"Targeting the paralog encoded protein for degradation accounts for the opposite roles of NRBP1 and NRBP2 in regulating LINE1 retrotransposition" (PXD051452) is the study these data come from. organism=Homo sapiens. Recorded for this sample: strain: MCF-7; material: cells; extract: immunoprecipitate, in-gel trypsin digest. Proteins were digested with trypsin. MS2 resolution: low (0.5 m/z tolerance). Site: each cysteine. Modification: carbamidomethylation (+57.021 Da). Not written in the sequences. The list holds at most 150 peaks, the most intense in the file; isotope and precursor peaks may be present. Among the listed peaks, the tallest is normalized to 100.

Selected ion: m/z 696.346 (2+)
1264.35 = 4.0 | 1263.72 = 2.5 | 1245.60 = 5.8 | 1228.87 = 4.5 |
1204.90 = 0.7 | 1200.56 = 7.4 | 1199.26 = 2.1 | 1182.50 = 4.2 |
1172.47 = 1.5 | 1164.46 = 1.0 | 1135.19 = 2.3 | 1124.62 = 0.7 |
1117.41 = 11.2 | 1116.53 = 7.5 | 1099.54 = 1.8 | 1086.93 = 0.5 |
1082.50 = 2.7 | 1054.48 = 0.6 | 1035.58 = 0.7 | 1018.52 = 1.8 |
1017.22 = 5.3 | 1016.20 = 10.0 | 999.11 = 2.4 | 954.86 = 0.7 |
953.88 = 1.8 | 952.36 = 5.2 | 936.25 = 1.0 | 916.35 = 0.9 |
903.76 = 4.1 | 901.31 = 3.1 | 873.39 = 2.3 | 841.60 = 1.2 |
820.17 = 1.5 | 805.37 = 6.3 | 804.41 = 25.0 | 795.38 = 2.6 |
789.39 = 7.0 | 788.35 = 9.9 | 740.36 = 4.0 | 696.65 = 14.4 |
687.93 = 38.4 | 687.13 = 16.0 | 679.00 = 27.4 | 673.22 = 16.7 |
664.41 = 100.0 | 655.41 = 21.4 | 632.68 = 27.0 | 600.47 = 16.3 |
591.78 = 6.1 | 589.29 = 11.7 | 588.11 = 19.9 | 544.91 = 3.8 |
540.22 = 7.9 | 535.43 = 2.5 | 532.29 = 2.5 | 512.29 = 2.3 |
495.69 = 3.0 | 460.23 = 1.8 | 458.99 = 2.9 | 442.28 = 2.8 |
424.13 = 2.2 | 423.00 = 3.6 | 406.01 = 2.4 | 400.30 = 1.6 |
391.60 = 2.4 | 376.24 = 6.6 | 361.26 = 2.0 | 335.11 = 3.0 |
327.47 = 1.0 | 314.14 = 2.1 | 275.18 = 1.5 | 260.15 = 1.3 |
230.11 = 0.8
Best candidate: KM(+15.99)VNDAEPDTKK [confident]
Elemental formula: C57H98N16O22S | Monoisotopic mass: 1390.6762 Da | Matched intensity: 29% | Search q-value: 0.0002 | Protein: ATP-dependent RNA helicase DDX18 (DDX18, Q9NVP1) | Neutral mass: 1390.677 Da
Assigned peaks: y2 (275.18), y3 (376.24), y5 (588.11), y11++ (632.68), precursor-H2O++ (687.13), y7 (788.35), b7 (804.41), b7 iso1 (805.37), a8 (873.39), b8 (901.31), b9 (1016.20), b9 iso1 (1017.22), y10 (1116.53), b10 (1117.41), y11 (1263.72)